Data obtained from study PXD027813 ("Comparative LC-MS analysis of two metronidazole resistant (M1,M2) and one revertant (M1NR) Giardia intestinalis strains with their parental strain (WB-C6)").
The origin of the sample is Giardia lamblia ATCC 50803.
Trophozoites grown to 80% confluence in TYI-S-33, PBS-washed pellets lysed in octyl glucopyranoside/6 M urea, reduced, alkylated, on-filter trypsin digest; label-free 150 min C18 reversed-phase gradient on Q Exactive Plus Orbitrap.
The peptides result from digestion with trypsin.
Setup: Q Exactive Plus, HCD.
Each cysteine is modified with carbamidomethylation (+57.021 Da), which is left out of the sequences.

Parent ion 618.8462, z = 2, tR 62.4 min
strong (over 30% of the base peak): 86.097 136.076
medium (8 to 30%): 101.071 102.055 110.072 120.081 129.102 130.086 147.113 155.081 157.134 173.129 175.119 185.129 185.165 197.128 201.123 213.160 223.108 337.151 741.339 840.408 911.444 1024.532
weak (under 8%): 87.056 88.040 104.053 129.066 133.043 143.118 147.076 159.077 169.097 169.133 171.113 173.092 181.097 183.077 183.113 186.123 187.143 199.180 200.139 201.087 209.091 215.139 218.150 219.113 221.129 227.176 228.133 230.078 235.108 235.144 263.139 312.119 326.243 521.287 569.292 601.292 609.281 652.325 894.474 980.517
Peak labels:
147.113,y1
218.150,y2
569.292,y5
741.339,y7
840.408,y8
911.444,y9
1024.532,y10
213.160,b2
326.243,b3
129.102,y1-H2O
130.086,y1-NH3
200.139,y2-H2O
201.123,y2-NH3
185.165,a2
143.118,int. AV-CO
157.134,int. LA-CO
159.077,int. SA
171.113,int. AV
185.129,int. LA
199.180,int. LL-CO
227.176,int. LL
228.133,int. AVG
86.097,imm L/I
88.040,imm D
136.076,imm Y
Suggested sequence: VLLAVGDYTSAK (very high)
PTMs: none
Calculated mass: 1235.6762 Da
Precursor error: +1.4 ppm
Cleavages seen: 7 of 11
Source protein: Outer dynein arm-docking complex subunit 4 (GL50803_0015549, A8BZ45)
Neutral mass: 1235.678 Da
Order not fixed by the main ion series: V1-L2, G6-D7, Y8-S10